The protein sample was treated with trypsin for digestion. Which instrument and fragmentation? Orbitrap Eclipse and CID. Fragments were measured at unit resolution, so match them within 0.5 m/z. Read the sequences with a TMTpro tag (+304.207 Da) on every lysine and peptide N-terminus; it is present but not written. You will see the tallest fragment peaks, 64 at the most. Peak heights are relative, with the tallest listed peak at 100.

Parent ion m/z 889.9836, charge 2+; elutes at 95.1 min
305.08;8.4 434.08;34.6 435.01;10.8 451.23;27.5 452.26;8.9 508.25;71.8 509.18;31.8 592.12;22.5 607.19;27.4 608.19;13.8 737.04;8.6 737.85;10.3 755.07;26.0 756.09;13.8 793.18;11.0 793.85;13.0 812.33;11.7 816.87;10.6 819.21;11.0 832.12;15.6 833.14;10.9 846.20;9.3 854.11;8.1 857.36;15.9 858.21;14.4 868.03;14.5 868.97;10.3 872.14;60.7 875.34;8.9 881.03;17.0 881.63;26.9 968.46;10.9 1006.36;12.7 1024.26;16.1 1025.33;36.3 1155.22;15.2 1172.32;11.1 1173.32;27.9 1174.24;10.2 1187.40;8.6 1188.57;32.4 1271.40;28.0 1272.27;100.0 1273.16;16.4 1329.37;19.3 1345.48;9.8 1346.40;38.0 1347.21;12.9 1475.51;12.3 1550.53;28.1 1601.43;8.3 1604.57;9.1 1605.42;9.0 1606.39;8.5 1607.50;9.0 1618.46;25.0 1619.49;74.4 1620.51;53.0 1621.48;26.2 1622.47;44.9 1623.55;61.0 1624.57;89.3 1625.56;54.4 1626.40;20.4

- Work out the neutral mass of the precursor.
  By the relation M = (m/z − 1.00728) × 2, M is 1777.953 Da.

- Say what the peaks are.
  451.23: y1
508.25: y2
607.19: y3
793.18: y4
1024.26: y7
1187.40: y8
1345.48: y10
434.08: b1
592.12: b3
755.07: b4
812.33: b5
1172.32: b8
1271.40: b9
1006.36: y7-H2O
881.03: precursor-H2O²⁺
435.01: b1 iso1
452.26: y1 iso1
509.18: y2 iso1
608.19: y3 iso1
756.09: b4 iso1

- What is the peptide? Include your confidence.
  EGTYGSSWVGK
Probability: 0.99

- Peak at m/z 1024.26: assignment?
  m/z 1024.26 = y7; the last 7 residues (GSSWVGK), charge 1+.

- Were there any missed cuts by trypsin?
  It has none.